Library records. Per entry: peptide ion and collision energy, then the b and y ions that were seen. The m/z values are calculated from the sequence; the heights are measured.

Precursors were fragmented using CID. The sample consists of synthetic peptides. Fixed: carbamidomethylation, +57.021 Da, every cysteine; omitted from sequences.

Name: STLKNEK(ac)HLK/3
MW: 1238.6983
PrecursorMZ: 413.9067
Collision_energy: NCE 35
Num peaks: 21
147.113 5 y1
189.087 10 b2
199.132 6 y3^2
260.197 3 y2
272.658 2 b5^2
284.184 12 y4^2
302.171 10 b3
337.179 2 b6^2
348.706 2 y5^2
397.256 24 y3
405.727 23 y6^2
422.232 2 b7^2
469.775 11 y7^2
490.762 6 b8^2
526.317 100 y8^2
544.309 8 b5
547.304 6 b9^2
567.361 3 y4
576.840 5 y9^2
673.352 3 b6
810.447 1 y6

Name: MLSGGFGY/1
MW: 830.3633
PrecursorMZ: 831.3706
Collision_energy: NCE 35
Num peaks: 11
239.103 2 y2
332.164 2 b3
386.171 15 y3
389.185 12 b4
443.193 9 y4
446.207 18 b5
500.214 35 y5
587.246 100 y6
593.275 89 b6
650.297 69 b7
700.330 14 y7

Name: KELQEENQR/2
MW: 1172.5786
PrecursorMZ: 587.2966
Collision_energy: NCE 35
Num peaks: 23
175.119 5 y1
250.147 2 b4^2
258.145 10 b2
303.178 6 y2
314.669 3 b5^2
371.229 11 b3
379.190 5 b6^2
402.186 2 y6^2
417.220 31 y3
436.211 9 b7^2
458.728 8 y7^2
499.287 5 b4
500.241 4 b8^2
523.249 7 y8^2
546.263 36 y4
628.330 6 b5
675.306 48 y5
757.373 15 b6
803.364 48 y6
871.416 4 b7
916.448 100 y7
999.474 9 b8
1045.491 62 y8

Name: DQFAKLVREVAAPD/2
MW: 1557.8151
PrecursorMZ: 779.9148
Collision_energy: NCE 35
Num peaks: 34
231.098 21 y2
244.093 7 b2
302.135 10 y3
373.172 3 y4
391.161 15 b3
401.727 1 b7^2
462.198 12 b4
472.240 2 y5
479.777 4 b8^2
485.272 2 y9^2
544.298 6 b9^2
549.319 5 y10^2
584.838 9 y11^2
590.293 8 b5
593.833 12 b10^2
601.283 5 y6
629.351 32 b11^2
658.372 10 y12^2
664.870 100 b12^2
703.377 18 b6
713.396 67 b13^2
722.401 48 y13^2
757.384 59 y7
802.446 9 b7
856.452 22 y8
958.547 6 b8
969.536 31 y9
1087.589 5 b9
1097.631 16 y10
1168.668 11 y11
1186.658 24 b10
1257.695 25 b11
1315.737 3 y12
1328.732 95 b12

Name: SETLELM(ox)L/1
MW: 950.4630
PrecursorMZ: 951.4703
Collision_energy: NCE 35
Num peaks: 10
279.137 5 y2
318.130 4 b3
392.221 44 y3
431.214 4 b4
521.264 15 y4
560.256 28 b5
634.348 18 y5
673.340 75 b6
735.396 38 y6
820.376 100 b7

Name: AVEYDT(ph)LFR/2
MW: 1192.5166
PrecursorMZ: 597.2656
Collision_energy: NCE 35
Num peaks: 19
171.113 8 b2
175.119 10 y1
300.155 18 b3
308.646 1 y4^2
322.187 48 y2
366.160 2 y5^2
435.271 14 y3
447.691 3 y6^2
463.219 15 b4
512.213 100 y7^2
561.747 17 y8^2
578.246 27 b5
616.285 13 y4
731.312 38 y5
759.260 2 b6
872.344 9 b7
894.376 67 y6
1019.412 10 b8
1023.418 76 y7